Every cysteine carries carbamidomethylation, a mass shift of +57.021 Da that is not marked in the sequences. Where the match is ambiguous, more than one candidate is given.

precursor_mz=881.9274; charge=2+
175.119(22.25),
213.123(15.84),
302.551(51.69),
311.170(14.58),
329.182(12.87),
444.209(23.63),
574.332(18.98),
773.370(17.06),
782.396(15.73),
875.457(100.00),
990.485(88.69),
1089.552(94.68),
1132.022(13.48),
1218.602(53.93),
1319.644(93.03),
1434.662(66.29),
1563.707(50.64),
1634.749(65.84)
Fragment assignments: y1 = 175.119 | y5 = 574.332 | y8 = 875.457 | y9 = 990.485 | y10 = 1089.552 | y11 = 1218.602 | y12 = 1319.644 | y13 = 1434.662 | y14 = 1563.707 | y15 = 1634.749 | b3 = 329.182 | b4 = 444.209 | b7 = 773.370 | b3-H2O = 311.170
Possible sequences:
- KAEDTEVDTAEQSAIR, probability 99%
Mods: none; Molecular formula: C71H119N21O31; Monoisotopic mass: 1761.8381 Da; Precursor error: +1.2 ppm; Intensity explained: 88%; Source protein: AP-2 complex subunit alpha (KK1_031930, A0A151RV94); Protein positions: 606-621; Protein's organism: Cajanus cajan

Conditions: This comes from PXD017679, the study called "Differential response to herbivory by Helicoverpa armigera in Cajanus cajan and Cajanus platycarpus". Taxon: Cajanus cajan. The sample: material: leaf. The proteins had been digested by trypsin. MS/MS acquired on Q Exactive HF.